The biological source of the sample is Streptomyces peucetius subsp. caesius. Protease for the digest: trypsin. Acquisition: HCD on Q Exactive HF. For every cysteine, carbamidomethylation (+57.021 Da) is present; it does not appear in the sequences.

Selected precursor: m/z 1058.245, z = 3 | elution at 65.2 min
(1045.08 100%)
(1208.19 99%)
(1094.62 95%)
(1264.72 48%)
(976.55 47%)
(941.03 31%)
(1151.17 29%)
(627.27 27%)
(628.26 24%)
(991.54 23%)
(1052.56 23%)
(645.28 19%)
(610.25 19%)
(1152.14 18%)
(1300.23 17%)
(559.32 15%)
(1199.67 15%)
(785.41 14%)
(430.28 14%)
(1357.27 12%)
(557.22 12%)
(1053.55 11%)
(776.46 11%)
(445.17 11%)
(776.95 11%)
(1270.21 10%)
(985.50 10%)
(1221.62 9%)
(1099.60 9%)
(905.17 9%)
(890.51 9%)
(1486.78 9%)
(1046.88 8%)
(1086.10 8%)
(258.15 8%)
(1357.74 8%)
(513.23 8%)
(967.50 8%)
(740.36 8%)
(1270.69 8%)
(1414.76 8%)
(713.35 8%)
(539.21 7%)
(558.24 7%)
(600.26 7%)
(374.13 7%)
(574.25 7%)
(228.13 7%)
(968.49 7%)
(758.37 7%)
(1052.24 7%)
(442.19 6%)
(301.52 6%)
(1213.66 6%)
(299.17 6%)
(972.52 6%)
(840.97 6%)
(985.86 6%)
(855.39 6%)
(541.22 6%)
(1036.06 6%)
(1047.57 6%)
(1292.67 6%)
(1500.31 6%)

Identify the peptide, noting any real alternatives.
SLGSDNAINIVHATVEALKGLQRPEEIAAR, 99%

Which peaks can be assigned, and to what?
228.13 (internal IN); 258.15 (b3); 299.17 (internal NAI); 374.13 (internal GSDN); 430.28 (y4); 442.19 (b5-H2O); 557.22 (b6-NH3); 559.32 (y5); 574.25 (b6); 627.27 (b7-H2O); 628.26 (b7-NH3); 645.28 (b7); 740.36 (b8-H2O); 758.37 (b8); 776.46 (y14²⁺); 785.41 (y7); 840.97 (y15²⁺); 855.39 (b9-NH3); 890.51 (y16²⁺); 941.03 (y17²⁺); 967.50 (b10-H2O); 976.55 (y18²⁺); 985.50 (b10); 991.54 (y28³⁺); 1036.06 (y19-H2O²⁺); 1045.08 (y19²⁺); 1052.24 (parent-H2O³⁺); 1052.56 (b21²⁺); 1086.10 (y20-NH3²⁺); 1094.62 (y20²⁺); 1151.17 (y21²⁺); 1199.67 (y22-NH3²⁺); 1208.19 (y22²⁺); 1221.62 (b12); 1264.72 (y23²⁺); 1292.67 (b13); 1300.23 (y24²⁺); 1357.27 (y25²⁺); 1414.76 (y26²⁺); 1486.78 (y28²⁺)